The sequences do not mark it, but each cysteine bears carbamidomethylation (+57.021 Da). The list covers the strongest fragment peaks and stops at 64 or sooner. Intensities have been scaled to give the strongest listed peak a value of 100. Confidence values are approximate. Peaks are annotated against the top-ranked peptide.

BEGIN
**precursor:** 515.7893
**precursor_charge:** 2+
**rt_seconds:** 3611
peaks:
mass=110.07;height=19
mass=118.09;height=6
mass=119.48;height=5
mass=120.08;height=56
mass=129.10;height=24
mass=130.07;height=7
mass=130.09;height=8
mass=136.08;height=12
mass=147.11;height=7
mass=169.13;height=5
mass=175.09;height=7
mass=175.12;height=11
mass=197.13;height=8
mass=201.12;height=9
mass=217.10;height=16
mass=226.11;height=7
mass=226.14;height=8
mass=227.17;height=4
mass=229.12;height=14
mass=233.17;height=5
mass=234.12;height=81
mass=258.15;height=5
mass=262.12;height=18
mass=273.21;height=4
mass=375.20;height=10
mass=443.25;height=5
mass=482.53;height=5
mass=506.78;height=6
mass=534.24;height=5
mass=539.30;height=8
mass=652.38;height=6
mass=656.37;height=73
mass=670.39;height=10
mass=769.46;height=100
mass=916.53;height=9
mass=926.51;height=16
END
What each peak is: 118.09 y1 | 443.25 y4 | 656.37 y6 | 769.46 y7 | 916.53 y8 | 262.12 b2 | 375.20 b3 | 229.12 y2-H2O | 234.12 a2 | 506.78 parent-H2O++ | 169.13 int(PV-CO) | 197.13 int(PV) | 120.08 imm F
Peptide: NFLGRPVEV (0.99)
Calculated mass: 1029.5607 Da
Error: +3.2 ppm
Bonds covered: 5 of 8
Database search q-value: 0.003
Species: Homo sapiens
Specificity: one end was not made by the enzyme

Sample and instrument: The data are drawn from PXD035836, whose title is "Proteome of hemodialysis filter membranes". Taxon: Homo sapiens. The sample: material: hemodialysis membrane eluate; clinical group: end stage renal disease; treatment: hemodialysis; extract: chaotropic buffer elution; time: day 5; method: Orbitrap Exploris 480 with FAIMS. enzyme=trypsin. Tandem mass spectra were obtained by HCD.